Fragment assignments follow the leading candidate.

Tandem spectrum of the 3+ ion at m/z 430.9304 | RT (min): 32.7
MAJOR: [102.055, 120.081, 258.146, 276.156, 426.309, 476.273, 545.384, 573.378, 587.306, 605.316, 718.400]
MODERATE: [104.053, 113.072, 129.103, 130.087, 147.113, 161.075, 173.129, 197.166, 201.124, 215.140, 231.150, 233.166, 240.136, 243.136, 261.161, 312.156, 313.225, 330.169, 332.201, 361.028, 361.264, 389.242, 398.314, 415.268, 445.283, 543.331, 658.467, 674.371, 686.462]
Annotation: 102.055 immonium E; 120.081 immonium F; 129.103 y1-18; 130.087 y1-17; 147.113 y1; 173.129 int. SL-28; 201.124 int. SL; 215.140 int. LE-28; 233.166 int. LF-28; 243.136 int. LE; 258.146 y2-18; 261.161 int. LF; 276.156 y2; 312.156 int. LES-18; 313.225 b3; 330.169 int. LES; 389.242 y3; 398.314 a4; 426.309 b4; 445.283 int. IALF; 476.273 y4; 545.384 a5; 573.378 b5; 587.306 y5-18; 605.316 y5; 658.467 a6; 686.462 b6; 718.400 y6
Possible peptides:
1. KIALFLESLEK [0.99]
Bond coverage: 8 of 10
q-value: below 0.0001
Protein match: Conserved hypothetical archaeal protein (MMP0312, Q6M0F9)
Taxon: Methanococcus maripaludis
Observed mass: 1289.769 Da
Residues the ladder does not order: K1-A3

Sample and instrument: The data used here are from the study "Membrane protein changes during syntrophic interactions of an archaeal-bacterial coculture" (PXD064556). Species listed for the study: Nitratidesulfovibrio vulgaris str. Hildenborough and Methanococcus maripaludis S2. The sample: material: whole cells; medium: CCMA medium, anaerobic, 37 °C; time: stationary phase. The protease used was trypsin. Note that the data were acquired on Orbitrap Exploris 480 with HCD fragmentation.